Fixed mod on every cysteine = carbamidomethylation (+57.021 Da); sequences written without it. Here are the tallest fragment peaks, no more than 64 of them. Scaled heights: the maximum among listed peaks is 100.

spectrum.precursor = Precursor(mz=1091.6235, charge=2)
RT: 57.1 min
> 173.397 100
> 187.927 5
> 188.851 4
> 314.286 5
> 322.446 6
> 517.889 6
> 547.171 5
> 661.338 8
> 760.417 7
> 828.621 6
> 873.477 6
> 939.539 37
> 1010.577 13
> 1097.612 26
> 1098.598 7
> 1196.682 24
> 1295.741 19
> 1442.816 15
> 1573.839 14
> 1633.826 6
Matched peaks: y9 at 939.539, y10 +A at 1010.577, y11 +S at 1097.612, y12 +V at 1196.682, y13 +V at 1295.741, y14 +F at 1442.816, y15 +M at 1573.839, y17++ +TA at 873.477, internal PLTAMF at 661.338
Match: LLPLTAMFVVSAPLGAALNQR (fairly confident)
Mods: none
Calculated mass: 2181.2344 Da
Explained intensity: 51%
Bonds covered: 8 of 20
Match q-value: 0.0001
Taxon: Ferrimicrobium acidiphilum
Measured neutral mass: 2181.232 Da
Residues the ladder does not order: L1-L4, T5-A6, P13-R21

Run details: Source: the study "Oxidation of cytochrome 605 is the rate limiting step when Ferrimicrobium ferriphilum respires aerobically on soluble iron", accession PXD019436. organism=Ferrimicrobium acidiphilum DSM 19497. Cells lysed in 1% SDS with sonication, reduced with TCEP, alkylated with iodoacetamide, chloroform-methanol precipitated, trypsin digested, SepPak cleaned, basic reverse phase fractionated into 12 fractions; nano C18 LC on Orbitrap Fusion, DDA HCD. Conditions of this sample: run type: fraction series; strain: DSM 19497; material: cells; fraction: basic reverse phase fraction 02. enzyme=trypsin. Acquisition details: instrument Orbitrap Fusion, fragmentation HCD.